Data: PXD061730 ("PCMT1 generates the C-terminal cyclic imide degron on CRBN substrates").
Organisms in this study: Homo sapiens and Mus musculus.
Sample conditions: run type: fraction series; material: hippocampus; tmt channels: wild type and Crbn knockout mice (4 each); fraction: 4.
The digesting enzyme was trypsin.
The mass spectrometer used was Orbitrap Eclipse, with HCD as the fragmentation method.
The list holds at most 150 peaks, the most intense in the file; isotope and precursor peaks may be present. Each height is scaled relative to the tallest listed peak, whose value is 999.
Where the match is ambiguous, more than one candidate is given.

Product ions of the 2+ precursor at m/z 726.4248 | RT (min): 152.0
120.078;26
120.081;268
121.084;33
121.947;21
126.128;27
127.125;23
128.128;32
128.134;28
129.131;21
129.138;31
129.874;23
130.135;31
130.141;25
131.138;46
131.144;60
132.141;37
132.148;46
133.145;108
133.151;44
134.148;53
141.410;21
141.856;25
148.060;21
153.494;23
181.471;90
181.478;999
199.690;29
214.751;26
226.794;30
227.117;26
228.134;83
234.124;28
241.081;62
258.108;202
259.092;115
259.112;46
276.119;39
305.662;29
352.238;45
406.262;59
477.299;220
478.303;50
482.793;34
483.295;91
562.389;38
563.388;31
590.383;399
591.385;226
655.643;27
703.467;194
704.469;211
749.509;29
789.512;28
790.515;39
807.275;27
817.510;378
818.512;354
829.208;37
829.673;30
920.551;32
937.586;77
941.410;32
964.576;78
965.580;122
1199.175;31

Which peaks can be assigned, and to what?
148.060 [y1] | 276.119 [y2] | 406.262 [b1] | 477.299 [b2] | 590.383 [b3] | 703.467 [b4] | 817.510 [b5] | 964.576 [b6] | 258.108 [y2-H2O] | 259.092 [y2-NH3] | 562.389 [a3] | 789.512 [a5] | 228.134 [int. IN] | 120.081 [immonium F] | 126.128 [reporter] | 127.125 [reporter] | 128.128 [reporter] | 128.134 [reporter] | 129.131 [reporter] | 129.138 [reporter] | 130.135 [reporter] | 130.141 [reporter] | 131.138 [reporter] | 131.144 [reporter] | 132.141 [reporter] | 132.148 [reporter] | 133.145 [reporter] | 133.151 [reporter] | 134.148 [reporter] | 121.084 [immonium F iso1] | 259.112 [y2-H2O iso1] | 478.303 [b2 iso1] | 591.385 [b3 iso1] | 818.512 [b5 iso1]

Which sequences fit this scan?
- [TMTpro]-TALINFLVQE, secure, 99%

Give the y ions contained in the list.
y1 and y2.

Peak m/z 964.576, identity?
m/z 964.576 is due to b6, that is, the first 6 residues (TALINF), charge 1+.